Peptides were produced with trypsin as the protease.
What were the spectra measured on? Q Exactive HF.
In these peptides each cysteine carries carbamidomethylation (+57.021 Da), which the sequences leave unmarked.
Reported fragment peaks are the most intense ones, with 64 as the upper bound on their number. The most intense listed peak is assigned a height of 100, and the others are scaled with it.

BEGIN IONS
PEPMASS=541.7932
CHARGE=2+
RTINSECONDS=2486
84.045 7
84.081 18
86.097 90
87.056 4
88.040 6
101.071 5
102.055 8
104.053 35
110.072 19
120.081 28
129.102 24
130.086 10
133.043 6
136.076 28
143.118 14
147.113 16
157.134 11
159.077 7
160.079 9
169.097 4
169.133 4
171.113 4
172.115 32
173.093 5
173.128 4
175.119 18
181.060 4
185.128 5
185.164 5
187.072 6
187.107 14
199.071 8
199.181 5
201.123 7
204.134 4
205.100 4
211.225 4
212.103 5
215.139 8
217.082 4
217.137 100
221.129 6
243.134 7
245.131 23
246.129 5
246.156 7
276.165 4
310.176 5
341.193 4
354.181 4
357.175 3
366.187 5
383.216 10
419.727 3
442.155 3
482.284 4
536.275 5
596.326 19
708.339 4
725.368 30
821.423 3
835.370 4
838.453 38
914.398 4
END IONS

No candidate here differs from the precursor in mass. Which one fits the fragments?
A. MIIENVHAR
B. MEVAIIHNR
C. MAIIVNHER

A, sequence MIIENVHAR.

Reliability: 0.99
Peak identities:
- Imm-E-H2O, 84.045
- Imm-L/I, 86.097
- Imm-N, 87.056
- Imm-E, 102.055
- Imm-M, 104.053
- Imm-H, 110.072
- y(1), 175.119
- int IE-CO, 215.139
- a(2), 217.137
- int IE, 243.134
- b(2), 245.131
- y(2), 246.156
- y(6)-H2O^2+, 354.181
- int IEN, 357.175
- y(3)-NH3, 366.187
- y(3), 383.216
- y(7)^2+, 419.727
- y(4), 482.284
- y(5), 596.326
- y(6)-NH3, 708.339
- y(6), 725.368
- y(7)-NH3, 821.423
- y(7), 838.453